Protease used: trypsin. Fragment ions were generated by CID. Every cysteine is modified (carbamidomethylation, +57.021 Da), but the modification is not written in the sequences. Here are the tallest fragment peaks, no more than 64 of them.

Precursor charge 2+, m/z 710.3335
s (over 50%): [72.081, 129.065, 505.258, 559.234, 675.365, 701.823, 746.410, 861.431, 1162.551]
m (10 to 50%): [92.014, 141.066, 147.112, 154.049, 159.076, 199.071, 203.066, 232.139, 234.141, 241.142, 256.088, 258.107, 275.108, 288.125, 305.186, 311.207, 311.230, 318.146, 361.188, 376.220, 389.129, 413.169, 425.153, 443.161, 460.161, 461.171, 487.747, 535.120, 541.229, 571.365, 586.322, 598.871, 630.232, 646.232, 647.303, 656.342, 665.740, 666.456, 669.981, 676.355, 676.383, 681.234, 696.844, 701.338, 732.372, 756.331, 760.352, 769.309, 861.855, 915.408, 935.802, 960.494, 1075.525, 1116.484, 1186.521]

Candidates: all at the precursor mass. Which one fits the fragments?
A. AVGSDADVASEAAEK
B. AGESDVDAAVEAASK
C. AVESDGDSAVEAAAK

B
How many b and y ions match? 1 for A, 17 for B and 4 for C.

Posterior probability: 0.99
Annotated peaks:
72.081  imm. V
129.065  b2
141.066  internal-AS-H2O
147.112  y1
159.076  internal-AS
203.066  internal-SD
234.141  y2
258.107  b3
305.186  y3
376.220  y4
389.129  internal-GESD
460.161  b5
505.258  y5
541.229  b6-H2O
559.234  b6
586.322  y6-H2O
675.365  y7
701.338  precursor-H2O++
701.823  precursor-NH3++
746.410  y8
861.431  y9
915.408  b10
960.494  y10
1075.525  y11
1162.551  y12
1186.521  b13